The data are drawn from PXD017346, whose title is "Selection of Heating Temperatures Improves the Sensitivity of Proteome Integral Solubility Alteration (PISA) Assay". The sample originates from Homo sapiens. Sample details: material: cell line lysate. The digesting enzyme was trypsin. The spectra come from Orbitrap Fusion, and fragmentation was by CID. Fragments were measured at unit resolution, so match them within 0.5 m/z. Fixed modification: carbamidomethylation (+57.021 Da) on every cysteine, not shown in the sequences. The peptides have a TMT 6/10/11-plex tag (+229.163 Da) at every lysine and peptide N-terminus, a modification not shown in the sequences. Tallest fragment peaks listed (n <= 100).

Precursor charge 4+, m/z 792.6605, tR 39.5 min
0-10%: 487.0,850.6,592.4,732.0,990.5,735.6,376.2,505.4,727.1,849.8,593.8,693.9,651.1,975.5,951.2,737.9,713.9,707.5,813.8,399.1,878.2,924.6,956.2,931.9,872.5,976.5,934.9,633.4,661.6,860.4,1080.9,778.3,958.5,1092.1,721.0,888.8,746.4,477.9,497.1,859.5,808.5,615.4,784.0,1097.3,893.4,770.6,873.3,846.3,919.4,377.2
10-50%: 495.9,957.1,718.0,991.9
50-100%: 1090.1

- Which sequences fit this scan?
    MISEGLDPDLLERPDAPVPDGESEK - 99%

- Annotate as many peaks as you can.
  495.9 is y7++, 991.9 is b16++, 592.4 is y3, 990.5 is y7, 735.6 is y12++, 376.2 is y1, 505.4 is y2, 593.8 is y9++, 975.5 is b7, 976.5 is b7 iso1, 377.2 is y1 iso1

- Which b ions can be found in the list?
  b7 and b16.

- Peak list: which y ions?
  y1, y2, y3, y7, y9 and y12.

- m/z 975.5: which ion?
  m/z: 975.5 | Ion: b7 | Description: the first 7 residues (MISEGLD), charge 1+

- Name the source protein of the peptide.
  WASH complex subunit 3 (WASHC3, Q9Y3C0), residues 156 to 180.